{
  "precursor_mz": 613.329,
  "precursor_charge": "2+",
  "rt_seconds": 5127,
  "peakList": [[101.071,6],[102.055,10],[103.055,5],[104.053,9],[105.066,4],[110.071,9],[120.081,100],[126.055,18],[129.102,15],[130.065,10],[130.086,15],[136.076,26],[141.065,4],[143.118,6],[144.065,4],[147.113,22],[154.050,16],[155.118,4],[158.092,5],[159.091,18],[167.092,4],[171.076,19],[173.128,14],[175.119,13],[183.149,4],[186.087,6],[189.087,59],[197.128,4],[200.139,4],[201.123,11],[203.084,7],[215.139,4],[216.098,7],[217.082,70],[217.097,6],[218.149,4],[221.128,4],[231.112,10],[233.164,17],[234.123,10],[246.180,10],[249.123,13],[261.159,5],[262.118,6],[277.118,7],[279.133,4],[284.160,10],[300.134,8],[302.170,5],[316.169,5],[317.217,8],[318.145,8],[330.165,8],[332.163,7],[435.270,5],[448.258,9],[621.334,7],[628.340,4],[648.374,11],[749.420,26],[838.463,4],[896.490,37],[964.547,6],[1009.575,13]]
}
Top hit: SEIFTSLMAVK
Posterior probability: 0.99
Intensity explained: 64%
Backbone bonds with an ion: 8 of 10
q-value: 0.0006
Measured neutral mass: 1224.643 Da
Fragment ions: {"y1+": 147.113, "y2+": 246.180, "y3+": 317.217, "y4+": 448.258, "y6+": 648.374, "y7+": 749.420, "y8+": 896.490, "y9+": 1009.575, "b2+": 217.082, "b3+": 330.165, "y1-H2O+": 129.102, "y1-NH3+": 130.086, "a2+": 189.087, "a3+": 302.170, "int. SL-CO": 173.128, "int. SL": 201.123, "int. MA": 203.084, "int. FT-CO": 221.128, "int. FT-H2O": 231.112, "int. IF-CO": 233.164, "int. FT": 249.123, "int. IF": 261.159, "int. LMA": 316.169, "int. SLM": 332.163, "Imm-E": 102.055, "Imm-M": 104.053, "Imm-F": 120.081}

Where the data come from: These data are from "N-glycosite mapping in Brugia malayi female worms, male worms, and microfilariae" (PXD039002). This one is from Brugia malayi. Recorded for this sample: material: microfilariae; time: microfilariae; treatment: PNGase F deglycosylation in 18O water; extract: total tryptic peptides (no enrichment). Proteolysis was carried out with trypsin. The fragmentation method was HCD, and the measurements were made on Q Exactive.